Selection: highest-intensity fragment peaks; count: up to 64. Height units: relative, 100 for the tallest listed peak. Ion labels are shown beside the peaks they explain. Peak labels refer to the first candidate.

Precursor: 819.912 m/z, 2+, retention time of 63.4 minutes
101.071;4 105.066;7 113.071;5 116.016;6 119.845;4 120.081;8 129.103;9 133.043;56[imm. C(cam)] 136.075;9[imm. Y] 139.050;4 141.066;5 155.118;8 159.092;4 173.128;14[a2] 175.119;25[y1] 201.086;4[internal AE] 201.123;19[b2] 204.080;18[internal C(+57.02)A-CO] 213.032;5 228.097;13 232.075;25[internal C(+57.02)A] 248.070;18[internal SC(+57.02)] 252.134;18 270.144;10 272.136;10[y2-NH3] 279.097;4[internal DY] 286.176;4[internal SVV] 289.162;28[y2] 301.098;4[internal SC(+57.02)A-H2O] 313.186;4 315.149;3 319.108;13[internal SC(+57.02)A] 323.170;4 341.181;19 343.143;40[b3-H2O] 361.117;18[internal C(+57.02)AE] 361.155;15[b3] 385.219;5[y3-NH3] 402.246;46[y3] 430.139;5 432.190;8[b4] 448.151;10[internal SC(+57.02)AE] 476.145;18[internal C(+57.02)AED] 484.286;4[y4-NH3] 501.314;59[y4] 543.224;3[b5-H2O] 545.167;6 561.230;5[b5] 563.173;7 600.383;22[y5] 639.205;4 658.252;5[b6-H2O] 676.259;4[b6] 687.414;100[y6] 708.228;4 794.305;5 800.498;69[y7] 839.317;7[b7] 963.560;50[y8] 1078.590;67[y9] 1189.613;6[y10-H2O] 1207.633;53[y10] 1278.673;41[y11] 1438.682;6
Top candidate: LSC(+57.02)AEDYLSVVLNR, secure
Modifications: carbamidomethylation on C3 | Explained intensity: 84% | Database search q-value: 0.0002 | Source protein: Albumin (ALB, P49064) | Protein positions: 470-483 | Stretches of unproven order: L1-S2

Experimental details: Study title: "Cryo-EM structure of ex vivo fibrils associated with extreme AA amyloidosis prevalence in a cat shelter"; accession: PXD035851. Source species: Felis catus. AA amyloid fibrils were extracted post-mortem from the kidney of a domestic short hair cat that died of renal failure in a shelter with high AA amyloidosis prevalence. The fibril extract was analysed by cryo-EM for structure and by LC-MS/MS to identify the fibril protein (serum amyloid A). There is a single proteomics run and no comparison groups. Experimental condition: strain: domestic short hair; material: kidney; health: AA amyloidosis with renal failure; setting: animal shelter. The proteins underwent trypsin digestion. Fragmentation by HCD; spectra measured on Q Exactive.